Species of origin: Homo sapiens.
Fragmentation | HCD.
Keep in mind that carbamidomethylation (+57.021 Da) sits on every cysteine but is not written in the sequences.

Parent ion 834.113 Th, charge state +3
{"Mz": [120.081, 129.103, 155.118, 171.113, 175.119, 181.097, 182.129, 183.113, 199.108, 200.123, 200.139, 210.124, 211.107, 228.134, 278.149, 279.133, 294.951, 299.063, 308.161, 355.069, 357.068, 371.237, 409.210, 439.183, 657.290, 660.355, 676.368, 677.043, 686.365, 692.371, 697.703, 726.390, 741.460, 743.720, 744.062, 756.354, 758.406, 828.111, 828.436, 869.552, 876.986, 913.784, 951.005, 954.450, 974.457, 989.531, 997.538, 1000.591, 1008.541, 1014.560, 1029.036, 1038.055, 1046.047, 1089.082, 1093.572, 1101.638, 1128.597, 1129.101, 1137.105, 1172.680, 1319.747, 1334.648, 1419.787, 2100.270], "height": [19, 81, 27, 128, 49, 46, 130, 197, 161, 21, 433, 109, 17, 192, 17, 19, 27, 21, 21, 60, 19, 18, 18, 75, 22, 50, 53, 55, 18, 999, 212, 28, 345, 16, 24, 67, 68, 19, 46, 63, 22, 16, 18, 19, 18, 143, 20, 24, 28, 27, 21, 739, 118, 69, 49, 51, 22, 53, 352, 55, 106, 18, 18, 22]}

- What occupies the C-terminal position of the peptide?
  R = arginine.

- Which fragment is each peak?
  F immonium = 120.081, int AV = 171.113, y1 = 175.119, int PT-18 = 181.097, int PT = 199.108, a2 = 200.139, b2-18 = 210.124, b2-17 = 211.107, b2 = 228.134, b3-17 = 308.161, y7(2+) = 371.237, b4-17 = 409.210, int PPED = 439.183, int PPEDFA = 657.290, y7 = 741.460, y21(3+) = 758.406, parent-18(3+) = 828.111, parent-17(3+) = 828.436, y8 = 869.552, y18(2+) = 989.531, y9 = 1000.591, b19(2+) = 1029.036, y19(2+) = 1038.055, y10 = 1101.638, y21-17(2+) = 1128.597, y21-17(2+) 13C = 1129.101, y21(2+) = 1137.105, y11 = 1172.680, y12 = 1319.747

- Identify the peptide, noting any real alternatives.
  1. QVPTPPEDFAVFATMKPSIVAVR, probability 0.99